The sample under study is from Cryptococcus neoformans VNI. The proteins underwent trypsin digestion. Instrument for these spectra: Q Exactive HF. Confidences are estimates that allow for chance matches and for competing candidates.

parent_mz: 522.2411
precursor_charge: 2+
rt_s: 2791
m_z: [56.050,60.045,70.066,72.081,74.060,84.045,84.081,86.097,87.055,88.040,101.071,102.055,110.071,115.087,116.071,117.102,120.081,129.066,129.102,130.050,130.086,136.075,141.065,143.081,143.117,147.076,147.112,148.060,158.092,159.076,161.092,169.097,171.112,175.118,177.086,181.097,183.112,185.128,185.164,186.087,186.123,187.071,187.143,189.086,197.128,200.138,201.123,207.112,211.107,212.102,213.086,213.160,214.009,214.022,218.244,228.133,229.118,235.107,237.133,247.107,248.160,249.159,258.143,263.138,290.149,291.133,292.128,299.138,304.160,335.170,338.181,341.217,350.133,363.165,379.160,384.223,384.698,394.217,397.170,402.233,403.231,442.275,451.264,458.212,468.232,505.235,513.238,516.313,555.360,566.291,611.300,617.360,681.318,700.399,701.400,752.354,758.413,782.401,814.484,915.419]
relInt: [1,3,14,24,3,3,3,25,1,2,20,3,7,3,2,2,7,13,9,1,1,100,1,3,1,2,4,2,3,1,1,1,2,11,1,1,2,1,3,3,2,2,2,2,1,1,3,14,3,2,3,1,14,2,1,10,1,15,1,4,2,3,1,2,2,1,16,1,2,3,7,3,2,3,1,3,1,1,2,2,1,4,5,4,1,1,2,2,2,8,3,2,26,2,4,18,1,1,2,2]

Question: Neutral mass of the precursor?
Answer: 1042.468 Da [(m/z − 1.00728) × 2].

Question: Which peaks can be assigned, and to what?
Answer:
immonium L/I	86.097
immonium D	88.040
a_2	101.071
b_2	129.066
immonium Y	136.075
y_1-NH3	158.092
int. AD-CO	159.076
y_1	175.118
int. AD	187.071
int. DI-CO	201.123
int. AY-CO	207.112
int. DI	229.118
int. AY	235.107
b_3	292.128
a_4	335.170
y_2	338.181
int. YAD	350.133
b_4	363.165
y_3	451.264
y_7^2	458.212
parent-H2O^2	513.238
y_4	566.291
y_5	681.318
y_6	752.354
y_7	915.419

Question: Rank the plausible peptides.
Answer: GAYADDIYR
Assignment confidence: 0.99

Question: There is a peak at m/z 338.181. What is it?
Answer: Assignment for m/z 338.181: y_2, i.e. the last 2 residues (YR), charge 1+.